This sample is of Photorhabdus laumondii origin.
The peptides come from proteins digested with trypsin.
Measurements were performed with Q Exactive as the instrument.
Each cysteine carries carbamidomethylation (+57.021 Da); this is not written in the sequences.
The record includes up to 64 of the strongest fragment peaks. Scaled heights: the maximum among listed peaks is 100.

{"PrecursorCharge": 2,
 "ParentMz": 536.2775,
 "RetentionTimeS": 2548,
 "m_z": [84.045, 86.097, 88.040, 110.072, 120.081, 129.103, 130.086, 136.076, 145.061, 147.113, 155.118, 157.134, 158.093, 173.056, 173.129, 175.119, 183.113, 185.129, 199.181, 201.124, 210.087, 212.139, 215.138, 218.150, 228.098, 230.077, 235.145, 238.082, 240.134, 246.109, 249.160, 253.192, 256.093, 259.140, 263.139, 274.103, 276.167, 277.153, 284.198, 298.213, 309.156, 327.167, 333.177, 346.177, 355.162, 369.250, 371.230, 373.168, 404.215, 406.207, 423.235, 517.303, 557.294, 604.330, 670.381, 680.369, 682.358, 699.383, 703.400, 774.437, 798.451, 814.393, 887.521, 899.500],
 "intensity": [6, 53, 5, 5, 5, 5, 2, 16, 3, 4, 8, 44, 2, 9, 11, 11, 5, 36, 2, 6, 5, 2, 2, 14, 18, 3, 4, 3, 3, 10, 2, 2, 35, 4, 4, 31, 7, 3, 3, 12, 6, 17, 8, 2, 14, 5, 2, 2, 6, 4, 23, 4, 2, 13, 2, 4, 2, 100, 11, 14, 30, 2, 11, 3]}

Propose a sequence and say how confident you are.
1) DGTVYLFTR (confidence 0.99)

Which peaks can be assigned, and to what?
- 175.119: y1
- 276.167: y2
- 423.235: y3
- 699.383: y5
- 798.451: y6
- 899.500: y7
- 173.056: b2
- 274.103: b3
- 373.168: b4
- 158.093: y1-NH3
- 259.140: y2-NH3
- 406.207: y3-NH3
- 682.358: y5-NH3
- 256.093: b3-H2O
- 355.162: b4-H2O
- 88.040: a1
- 145.061: a2
- 246.109: a3
- 173.129: TV-CO internal
- 183.113: TV-H2O internal
- 201.124: TV internal
- 235.145: VY-CO internal
- 249.160: YL-CO internal
- 263.139: VY internal
- 277.153: YL internal
- 86.097: Imm-L/I
- 120.081: Imm-F
- 136.076: Imm-Y

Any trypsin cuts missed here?
Count: 0.

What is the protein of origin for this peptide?
Outer membrane protein assembly factor BamB (bamB, A0A6L9JJL6), residues 382 to 390.

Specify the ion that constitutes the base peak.
The signal at m/z 699.383 is annotated y5: the last 5 residues (YLFTR), charge 1+.